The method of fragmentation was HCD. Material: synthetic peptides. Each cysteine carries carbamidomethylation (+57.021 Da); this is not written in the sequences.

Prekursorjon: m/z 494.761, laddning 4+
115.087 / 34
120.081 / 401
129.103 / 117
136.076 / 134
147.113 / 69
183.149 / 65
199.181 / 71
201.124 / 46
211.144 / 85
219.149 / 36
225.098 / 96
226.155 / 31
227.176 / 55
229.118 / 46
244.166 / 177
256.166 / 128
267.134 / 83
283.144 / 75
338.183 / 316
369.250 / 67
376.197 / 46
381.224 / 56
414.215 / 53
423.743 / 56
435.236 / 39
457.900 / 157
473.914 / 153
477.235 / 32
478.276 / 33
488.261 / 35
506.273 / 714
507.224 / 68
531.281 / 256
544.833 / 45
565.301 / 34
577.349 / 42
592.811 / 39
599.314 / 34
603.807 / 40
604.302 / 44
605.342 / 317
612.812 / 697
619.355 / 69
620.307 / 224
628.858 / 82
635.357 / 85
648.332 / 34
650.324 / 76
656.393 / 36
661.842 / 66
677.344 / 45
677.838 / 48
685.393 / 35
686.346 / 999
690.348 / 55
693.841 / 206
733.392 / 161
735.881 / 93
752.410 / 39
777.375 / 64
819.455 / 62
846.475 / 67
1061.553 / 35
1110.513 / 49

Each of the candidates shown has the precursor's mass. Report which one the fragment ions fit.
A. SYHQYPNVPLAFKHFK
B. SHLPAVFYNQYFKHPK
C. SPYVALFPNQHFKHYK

The answer is B. Per candidate, the matched b and y ions number 1 for A, 17 for B and 1 for C.

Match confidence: 99%
Interpreted peaks: 120.081 imm. F, 129.103 y1-H2O, 136.076 imm. Y, 147.113 y1, 183.149 internal LP-CO, 211.144 internal LP, 225.098 b2, 226.155 y2-H2O, 244.166 y2, 338.183 b3, 381.224 y3, 435.236 b4, 457.900 y10+++, 478.276 a5, 488.261 b5-H2O, 506.273 b5, 531.281 y8++, 577.349 a6, 604.302 y9-NH3++, 605.342 b6, 612.812 y9++, 656.393 y5, 677.838 y10-NH3++, 686.346 y10++, 735.881 y11++, 752.410 b7, 819.455 y6, 1061.553 y8